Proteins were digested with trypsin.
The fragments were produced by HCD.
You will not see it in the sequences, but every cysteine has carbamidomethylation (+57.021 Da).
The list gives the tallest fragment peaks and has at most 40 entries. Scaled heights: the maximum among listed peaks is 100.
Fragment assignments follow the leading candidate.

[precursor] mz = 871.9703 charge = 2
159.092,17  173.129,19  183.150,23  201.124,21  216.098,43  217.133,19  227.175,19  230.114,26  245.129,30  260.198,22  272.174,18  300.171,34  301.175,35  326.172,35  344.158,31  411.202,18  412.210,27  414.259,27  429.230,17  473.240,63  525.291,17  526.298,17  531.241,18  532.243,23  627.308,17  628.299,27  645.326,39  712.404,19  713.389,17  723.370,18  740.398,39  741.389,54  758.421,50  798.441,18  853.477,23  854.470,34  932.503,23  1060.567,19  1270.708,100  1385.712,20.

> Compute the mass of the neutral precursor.
By the relation M = (m/z − 1.00728) × 2, M is 1741.926 Da.

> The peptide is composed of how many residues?
15 amino acid residues.

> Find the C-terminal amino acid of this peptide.
Residue: lysine (K).

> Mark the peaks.
a2 217.133
b2 245.129
y2 260.198
int. PLD 326.172
int. QTN 344.158
b4 473.240
y13-NH3^2 741.389
y14^2 798.441
y8 932.503
y9 1060.567
y11 1270.708
y12 1385.712

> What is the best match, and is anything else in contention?
FPLDPIQTNQITDLK, 99%